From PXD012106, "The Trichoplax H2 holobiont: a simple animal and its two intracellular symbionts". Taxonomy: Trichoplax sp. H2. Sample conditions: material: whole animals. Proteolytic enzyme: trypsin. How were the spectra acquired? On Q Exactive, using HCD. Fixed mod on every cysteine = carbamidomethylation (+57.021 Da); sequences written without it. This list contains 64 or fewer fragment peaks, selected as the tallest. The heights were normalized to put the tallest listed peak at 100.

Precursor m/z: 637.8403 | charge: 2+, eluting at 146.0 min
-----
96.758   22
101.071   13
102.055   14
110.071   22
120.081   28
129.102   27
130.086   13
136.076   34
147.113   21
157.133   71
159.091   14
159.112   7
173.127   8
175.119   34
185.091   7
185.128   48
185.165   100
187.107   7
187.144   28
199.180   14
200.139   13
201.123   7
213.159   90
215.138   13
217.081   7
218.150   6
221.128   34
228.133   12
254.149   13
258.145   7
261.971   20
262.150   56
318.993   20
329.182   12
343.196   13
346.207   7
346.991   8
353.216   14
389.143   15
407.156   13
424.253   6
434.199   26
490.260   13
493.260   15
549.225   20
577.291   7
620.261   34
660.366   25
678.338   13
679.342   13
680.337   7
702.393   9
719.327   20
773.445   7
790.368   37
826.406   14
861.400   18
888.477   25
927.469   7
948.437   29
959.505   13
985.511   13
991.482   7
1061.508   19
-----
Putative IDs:
- ALVDGM[Oxidation]NLVQAK, 0.90
Chemical formula: C54H95N15O18S; Monoisotopic mass: 1273.6700 Da; Matched intensity: 19%; Bonds covered: 5 of 11; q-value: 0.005; Precursor neutral mass: 1273.666 Da
Peak identities:
157.133	a2
185.128	b2
129.102	y1-H2O
147.113	y1
130.086	y1-NH3
101.071	immonium Q
200.139	y2-H2O
329.182	y3-NH3
991.482	y9
201.123	y2-NH3
346.207	y3
218.150	y2